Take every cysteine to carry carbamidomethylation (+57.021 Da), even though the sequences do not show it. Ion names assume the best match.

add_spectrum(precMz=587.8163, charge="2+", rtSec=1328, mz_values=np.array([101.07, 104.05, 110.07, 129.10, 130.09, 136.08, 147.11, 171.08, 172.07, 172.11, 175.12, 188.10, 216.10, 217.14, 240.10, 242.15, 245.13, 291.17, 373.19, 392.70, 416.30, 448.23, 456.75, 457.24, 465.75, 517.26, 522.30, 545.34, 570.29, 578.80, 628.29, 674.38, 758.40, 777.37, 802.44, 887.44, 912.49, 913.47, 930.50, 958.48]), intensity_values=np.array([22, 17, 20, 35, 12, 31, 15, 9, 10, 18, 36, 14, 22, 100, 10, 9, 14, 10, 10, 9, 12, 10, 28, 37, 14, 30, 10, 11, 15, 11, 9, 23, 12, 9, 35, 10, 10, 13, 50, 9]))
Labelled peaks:
217.14 → a2
930.50 → y7
457.24 → y7-NH3^2
802.44 → y6
129.10 → y1-H2O
456.75 → y7-H2O^2
674.38 → y5
101.07 → imm. Q
104.05 → imm. M
147.11 → y1
245.13 → b2
465.75 → y7^2
913.47 → y7-NH3
130.09 → y1-NH3
416.30 → y3
545.34 → y4
578.80 → p-H2O^2
912.49 → y7-H2O
522.30 → y8^2
373.19 → b3
242.15 → int. IQ
Candidates, best first: {"MIQQEEIRK": "99%"}
Chemical formula: C49H87N15O16S; Monoisotopic mass: 1173.6176 Da; Precursor error: +0.4 ppm; Share of listed intensity explained: 63%; Bond coverage: 7 of 8; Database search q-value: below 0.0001; Measured neutral mass: 1173.618 Da

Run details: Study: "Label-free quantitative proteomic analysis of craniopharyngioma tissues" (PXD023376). Species: Homo sapiens. Sample details: material: tumor tissue; clinical group: adamantinomatous craniopharyngioma. Cleaved with trypsin. MS2 spectra: HCD, acquired on Q Exactive Plus.